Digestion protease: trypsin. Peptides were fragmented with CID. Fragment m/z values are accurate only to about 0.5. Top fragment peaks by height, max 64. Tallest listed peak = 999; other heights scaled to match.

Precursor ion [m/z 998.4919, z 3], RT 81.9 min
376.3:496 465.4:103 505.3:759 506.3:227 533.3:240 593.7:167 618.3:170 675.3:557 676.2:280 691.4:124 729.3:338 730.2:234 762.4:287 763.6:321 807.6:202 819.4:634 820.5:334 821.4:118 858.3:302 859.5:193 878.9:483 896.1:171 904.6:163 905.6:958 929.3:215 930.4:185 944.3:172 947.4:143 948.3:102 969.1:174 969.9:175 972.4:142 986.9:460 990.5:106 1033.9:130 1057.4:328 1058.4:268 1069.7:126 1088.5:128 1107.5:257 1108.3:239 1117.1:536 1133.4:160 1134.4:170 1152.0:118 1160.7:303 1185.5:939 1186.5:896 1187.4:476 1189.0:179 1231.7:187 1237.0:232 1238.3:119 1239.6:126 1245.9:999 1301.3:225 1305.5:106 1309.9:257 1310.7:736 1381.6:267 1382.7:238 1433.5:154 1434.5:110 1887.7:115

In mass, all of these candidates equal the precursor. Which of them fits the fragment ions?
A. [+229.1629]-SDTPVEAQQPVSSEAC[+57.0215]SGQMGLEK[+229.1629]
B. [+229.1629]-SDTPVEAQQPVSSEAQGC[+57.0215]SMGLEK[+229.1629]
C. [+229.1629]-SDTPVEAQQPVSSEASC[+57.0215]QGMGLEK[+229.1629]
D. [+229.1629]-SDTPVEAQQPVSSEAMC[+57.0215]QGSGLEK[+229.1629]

Answer: D ([+229.1629]-SDTPVEAQQPVSSEAMC[+57.0215]QGSGLEK[+229.1629]).

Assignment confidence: 0.99
Peaks accounted for:
- y1, 376.3
- y2, 505.3
- y2 13C, 506.3
- b3, 533.3
- y3, 618.3
- y4, 675.3
- y4 13C, 676.2
- b11++, 691.4
- b5, 729.3
- y5, 762.4
- y12++, 763.6
- y6, 819.4
- y6 13C, 820.5
- b6, 858.3
- b15++, 878.9
- y15-H2O++, 896.1
- b7, 929.3
- b16++, 944.3
- y7, 947.4
- y7 13C, 948.3
- y16++, 969.1
- b8, 1057.4
- b8 13C, 1058.4
- b18++, 1088.5
- y8, 1107.5
- y19++, 1133.4
- b9, 1185.5
- b21++, 1189.0
- b11, 1381.6
- b11 13C, 1382.7